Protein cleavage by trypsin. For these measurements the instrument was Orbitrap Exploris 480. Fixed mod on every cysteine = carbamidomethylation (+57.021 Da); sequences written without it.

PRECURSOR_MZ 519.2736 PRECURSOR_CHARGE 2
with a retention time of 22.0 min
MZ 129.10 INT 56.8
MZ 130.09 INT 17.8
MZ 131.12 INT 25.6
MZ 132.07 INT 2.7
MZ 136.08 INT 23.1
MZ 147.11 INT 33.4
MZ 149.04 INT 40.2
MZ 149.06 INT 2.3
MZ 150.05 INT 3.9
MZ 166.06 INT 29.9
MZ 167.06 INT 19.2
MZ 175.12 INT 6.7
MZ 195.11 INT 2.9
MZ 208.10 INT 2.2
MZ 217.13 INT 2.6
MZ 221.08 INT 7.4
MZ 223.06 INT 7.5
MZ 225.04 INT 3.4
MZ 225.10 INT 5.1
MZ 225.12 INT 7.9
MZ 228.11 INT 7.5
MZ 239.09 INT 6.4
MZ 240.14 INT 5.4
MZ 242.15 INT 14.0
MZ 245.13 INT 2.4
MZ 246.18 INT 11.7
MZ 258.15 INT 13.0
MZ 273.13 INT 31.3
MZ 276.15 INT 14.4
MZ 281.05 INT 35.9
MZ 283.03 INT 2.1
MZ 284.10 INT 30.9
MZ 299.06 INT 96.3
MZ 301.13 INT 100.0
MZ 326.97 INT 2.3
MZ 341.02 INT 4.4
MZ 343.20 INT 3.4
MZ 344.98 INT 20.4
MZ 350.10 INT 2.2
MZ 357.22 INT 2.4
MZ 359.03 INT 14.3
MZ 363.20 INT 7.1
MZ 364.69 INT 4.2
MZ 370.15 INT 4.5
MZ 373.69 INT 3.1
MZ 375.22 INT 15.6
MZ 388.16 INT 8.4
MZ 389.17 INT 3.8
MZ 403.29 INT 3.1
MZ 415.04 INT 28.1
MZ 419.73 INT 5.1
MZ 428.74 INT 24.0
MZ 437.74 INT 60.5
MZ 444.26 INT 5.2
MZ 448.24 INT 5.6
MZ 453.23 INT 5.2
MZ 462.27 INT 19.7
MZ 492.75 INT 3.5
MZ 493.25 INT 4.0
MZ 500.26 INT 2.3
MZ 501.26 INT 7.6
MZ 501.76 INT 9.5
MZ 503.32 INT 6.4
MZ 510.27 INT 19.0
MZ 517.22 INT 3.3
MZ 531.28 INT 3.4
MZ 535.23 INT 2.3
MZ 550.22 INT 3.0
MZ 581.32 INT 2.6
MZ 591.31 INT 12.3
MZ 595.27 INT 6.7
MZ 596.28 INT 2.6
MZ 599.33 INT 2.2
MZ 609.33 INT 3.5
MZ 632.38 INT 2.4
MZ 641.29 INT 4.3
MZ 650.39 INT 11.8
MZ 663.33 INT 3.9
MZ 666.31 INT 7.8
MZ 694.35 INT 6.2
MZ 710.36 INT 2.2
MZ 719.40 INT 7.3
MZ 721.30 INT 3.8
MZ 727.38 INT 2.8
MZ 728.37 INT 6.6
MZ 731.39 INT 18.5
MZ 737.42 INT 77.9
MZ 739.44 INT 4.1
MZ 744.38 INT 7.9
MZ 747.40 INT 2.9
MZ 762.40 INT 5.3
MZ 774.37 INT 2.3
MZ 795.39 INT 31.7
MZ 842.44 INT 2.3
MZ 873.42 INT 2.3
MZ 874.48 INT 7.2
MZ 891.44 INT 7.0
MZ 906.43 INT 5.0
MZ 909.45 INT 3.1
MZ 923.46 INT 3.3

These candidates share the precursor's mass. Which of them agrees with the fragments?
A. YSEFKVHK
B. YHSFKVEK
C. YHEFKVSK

Choice B (YHSFKVEK). The matched b and y ions number 4 for A, 14 for B and 6 for C.

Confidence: very high
Annotation:
- 147.11: y1
- 276.15: y2
- 375.22: y3
- 503.32: y4
- 650.39: y5
- 737.42: y6
- 874.48: y7
- 437.74: y7²⁺
- 301.13: b2
- 388.16: b3
- 535.23: b4
- 663.33: b5
- 762.40: b6
- 891.44: b7
- 129.10: y1-H2O
- 130.09: y1-NH3
- 258.15: y2-H2O
- 357.22: y3-H2O
- 632.38: y5-H2O
- 719.40: y6-H2O
- 428.74: y7-H2O²⁺
- 370.15: b3-H2O
- 517.22: b4-H2O
- 744.38: b6-H2O
- 873.42: b7-H2O
- 273.13: a2
- 510.27: precursor-H2O²⁺
- 225.10: int(HS)
- 363.20: int(SFK)
- 462.27: int(SFKV)
- 500.26: int(HSFK)
- 136.08: imm. Y